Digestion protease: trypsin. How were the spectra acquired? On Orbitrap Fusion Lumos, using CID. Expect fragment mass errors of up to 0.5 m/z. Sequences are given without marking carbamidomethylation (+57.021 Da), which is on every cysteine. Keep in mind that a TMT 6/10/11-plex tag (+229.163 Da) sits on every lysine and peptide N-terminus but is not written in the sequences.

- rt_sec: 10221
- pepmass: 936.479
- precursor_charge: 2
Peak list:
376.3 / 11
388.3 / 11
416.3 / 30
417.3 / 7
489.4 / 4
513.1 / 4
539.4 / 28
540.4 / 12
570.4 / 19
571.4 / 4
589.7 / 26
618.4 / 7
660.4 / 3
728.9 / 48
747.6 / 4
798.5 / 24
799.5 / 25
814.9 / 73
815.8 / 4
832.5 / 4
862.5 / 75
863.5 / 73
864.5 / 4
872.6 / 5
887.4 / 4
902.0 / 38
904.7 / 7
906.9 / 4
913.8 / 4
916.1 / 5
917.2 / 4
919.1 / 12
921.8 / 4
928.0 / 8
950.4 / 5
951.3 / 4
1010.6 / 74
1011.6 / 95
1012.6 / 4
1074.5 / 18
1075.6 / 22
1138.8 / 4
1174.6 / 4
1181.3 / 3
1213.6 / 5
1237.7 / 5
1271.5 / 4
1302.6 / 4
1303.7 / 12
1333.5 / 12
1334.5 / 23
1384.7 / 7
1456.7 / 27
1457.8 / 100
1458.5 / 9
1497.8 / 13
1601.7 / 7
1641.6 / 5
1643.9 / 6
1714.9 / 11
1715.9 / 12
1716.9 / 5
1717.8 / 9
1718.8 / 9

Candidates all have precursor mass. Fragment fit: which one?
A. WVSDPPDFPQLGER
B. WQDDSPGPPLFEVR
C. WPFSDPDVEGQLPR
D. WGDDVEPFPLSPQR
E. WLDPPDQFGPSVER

C - WPFSDPDVEGQLPR. b and y ions with a match: 4 for A, 5 for B, 13 for C, 3 for D and 4 for E.

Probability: 0.99
Explained peaks: 388.3 a1, 416.3 b1, 417.3 b1 isotope, 570.4 y5, 571.4 y5 isotope, 660.4 b3, 728.9 y13++, 747.6 b4, 798.5 y7, 862.5 b5, 1010.6 y9, 1074.5 b7, 1302.6 b9, 1456.7 y13